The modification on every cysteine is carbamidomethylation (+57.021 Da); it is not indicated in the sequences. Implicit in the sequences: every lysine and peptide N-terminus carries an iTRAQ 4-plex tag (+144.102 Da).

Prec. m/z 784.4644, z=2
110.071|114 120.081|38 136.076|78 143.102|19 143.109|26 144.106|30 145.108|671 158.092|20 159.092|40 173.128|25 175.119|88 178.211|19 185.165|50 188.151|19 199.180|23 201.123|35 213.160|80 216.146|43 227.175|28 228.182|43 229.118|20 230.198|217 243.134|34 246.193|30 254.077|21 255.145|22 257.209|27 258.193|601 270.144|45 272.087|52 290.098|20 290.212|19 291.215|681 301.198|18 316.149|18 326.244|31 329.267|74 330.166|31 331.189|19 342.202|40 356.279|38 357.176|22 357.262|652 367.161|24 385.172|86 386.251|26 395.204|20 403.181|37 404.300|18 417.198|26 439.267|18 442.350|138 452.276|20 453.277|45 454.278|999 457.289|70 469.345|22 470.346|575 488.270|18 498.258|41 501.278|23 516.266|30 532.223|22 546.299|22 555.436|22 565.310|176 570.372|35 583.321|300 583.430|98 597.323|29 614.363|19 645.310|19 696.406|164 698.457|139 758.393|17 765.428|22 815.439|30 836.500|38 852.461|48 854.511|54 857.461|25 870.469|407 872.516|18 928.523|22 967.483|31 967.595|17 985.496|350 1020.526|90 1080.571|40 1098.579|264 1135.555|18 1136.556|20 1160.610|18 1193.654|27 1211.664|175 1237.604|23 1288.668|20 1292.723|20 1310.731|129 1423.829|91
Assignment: IVLLDSSLEYK
Match probability: 99%
Monoisotopic mass: 1566.9112 Da; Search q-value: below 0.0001; Species: Mus musculus; Observed mass: 1566.914 Da
Annotated peaks: 291.215 [y1] | 454.278 [y2] | 583.321 [y3] | 696.406 [y4] | 870.469 [y6] | 985.496 [y7] | 1098.579 [y8] | 1211.664 [y9] | 1310.731 [y10] | 258.193 [b1] | 357.262 [b2] | 470.346 [b3] | 583.430 [b4] | 698.457 [b5] | 872.516 [b7] | 565.310 [y3-H2O] | 765.428 [y5-H2O] | 852.461 [y6-H2O] | 967.483 [y7-H2O] | 1080.571 [y8-H2O] | 1193.654 [y9-H2O] | 1292.723 [y10-H2O] | 854.511 [b7-H2O] | 967.595 [b8-H2O] | 230.198 [a1] | 329.267 [a2] | 442.350 [a3] | 555.436 [a4] | 173.128 [int(SL-CO)] | 185.165 [int(VL-CO)] | 199.180 [int(LL-CO)] | 201.123 [int(SL)] | 213.160 [int(VL)] | 227.175 [int(LL)] | 229.118 [int(LD)] | 243.134 [int(LE)] | 272.087 [int(DSS-H2O)] | 290.098 [int(DSS)] | 316.149 [int(LDS)] | 326.244 [int(VLL)] | 330.166 [int(SLE)] | 342.202 [int(LLD)] | 403.181 [int(LDSS)] | 417.198 [int(SSLE)] | 136.076 [imm. Y] | 145.108 [whole tag]

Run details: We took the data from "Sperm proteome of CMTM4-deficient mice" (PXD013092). Sample species: Mus musculus. Sample conditions: material: sperm; itraq mix: Cmtm4 knockout and wild type. Proteins were subjected to digestion with trypsin. Acquired on Q Exactive.